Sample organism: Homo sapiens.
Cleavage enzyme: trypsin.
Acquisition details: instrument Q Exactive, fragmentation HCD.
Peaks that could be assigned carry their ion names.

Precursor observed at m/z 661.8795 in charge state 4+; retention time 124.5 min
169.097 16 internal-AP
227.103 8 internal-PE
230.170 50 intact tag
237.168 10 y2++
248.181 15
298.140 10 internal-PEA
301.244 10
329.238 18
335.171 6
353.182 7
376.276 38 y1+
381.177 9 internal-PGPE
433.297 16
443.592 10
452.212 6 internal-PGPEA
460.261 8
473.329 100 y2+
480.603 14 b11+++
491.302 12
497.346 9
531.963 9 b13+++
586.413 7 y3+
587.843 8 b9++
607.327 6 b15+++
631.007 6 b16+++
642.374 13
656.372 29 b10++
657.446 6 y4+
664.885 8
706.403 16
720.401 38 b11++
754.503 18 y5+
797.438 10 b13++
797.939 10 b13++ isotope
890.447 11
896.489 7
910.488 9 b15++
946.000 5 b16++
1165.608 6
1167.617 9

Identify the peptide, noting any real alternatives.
{"(tmt)-LYSGARPLSHQPGPEAPALPK(tmt)": "99%"}

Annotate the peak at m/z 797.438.
m/z 797.438 corresponds to b13++, i.e. the first 13 residues (LYSGARPLSHQPG), charge 2+.